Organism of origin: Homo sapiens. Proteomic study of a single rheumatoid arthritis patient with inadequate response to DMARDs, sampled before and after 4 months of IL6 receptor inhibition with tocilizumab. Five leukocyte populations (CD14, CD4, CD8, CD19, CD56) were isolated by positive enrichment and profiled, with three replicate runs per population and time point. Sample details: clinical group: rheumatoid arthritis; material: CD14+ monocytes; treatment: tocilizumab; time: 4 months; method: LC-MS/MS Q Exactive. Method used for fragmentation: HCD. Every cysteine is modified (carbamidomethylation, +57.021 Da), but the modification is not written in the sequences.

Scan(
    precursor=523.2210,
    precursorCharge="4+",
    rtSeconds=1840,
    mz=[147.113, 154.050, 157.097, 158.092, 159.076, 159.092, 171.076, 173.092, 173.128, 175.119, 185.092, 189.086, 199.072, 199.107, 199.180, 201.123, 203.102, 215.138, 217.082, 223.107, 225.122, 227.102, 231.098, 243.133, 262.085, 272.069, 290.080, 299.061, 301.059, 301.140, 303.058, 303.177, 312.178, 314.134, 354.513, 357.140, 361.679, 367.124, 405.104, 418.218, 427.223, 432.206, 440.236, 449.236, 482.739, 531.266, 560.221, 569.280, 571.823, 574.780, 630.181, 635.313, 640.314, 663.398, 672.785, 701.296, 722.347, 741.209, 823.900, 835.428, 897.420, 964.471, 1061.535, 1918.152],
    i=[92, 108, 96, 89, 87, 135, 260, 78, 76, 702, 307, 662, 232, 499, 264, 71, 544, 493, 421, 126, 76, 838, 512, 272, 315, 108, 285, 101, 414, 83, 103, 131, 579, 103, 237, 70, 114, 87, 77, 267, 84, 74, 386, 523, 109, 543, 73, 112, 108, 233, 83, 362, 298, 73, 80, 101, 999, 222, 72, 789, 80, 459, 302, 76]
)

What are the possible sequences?
* SECEDGTYSPEISWHHR (99%)

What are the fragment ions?
  157.097 int. SP-CO
  158.092 y1-NH3
  159.076 int. GT
  159.092 imm. W
  173.128 int. IS-CO
  175.119 y1
  185.092 int. SP
  189.086 a2
  199.072 b2-H2O
  199.107 int. PE-CO
  201.123 int. IS
  215.138 int. EI-CO
  217.082 b2
  225.122 y3 2+
  227.102 int. PE
  243.133 int. EI
  262.085 int. EC-CO
  272.069 int. EC-H2O
  290.080 int. EC
  312.178 y2
  314.134 int. SPE
  354.513 y8 3+
  361.679 y5 2+
  405.104 int. CED
  418.218 y6 2+
  432.206 y3-NH3
  449.236 y3
  482.739 y7 2+
  531.266 y8 2+
  574.780 y9 2+
  635.313 y4
  722.347 y5
  835.428 y6
  964.471 y7
  1061.535 y8

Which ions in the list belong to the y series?
y1, y2, y3, y4, y5, y6, y7, y8 and y9.